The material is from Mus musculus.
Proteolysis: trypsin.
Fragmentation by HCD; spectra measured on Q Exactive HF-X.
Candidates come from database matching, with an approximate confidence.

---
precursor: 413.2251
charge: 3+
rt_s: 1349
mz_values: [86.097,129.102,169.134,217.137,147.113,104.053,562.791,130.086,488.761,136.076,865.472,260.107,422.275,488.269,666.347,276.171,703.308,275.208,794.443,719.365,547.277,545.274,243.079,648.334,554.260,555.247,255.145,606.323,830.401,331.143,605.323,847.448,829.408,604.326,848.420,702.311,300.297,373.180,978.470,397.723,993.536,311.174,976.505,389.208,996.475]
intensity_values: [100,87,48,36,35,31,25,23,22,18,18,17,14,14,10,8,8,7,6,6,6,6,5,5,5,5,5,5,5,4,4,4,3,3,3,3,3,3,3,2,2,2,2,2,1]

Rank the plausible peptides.
IMQAKEDFKK
ID confidence: very strong
Also possible: none

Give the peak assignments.
Imm-L/I 86.097; y1-H2O 129.102; a2 217.137; y1 147.113; Imm-M 104.053; y9^2+ 562.791; y1-NH3 130.086; y8-NH3^2+ 488.761; y7 865.472; internal MQ 260.107; y3 422.275; y8-H2O^2+ 488.269; y5 666.347; internal FK 276.171; y2 275.208; y6 794.443; y5-H2O 648.334; internal MQA 331.143; y6^2+ 397.723; y8 993.536; y8-NH3 976.505; y6-NH3^2+ 389.208

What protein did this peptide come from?
Transcription elongation regulator 1 (Tcerg1, Q8CGF7), residues 727 to 736.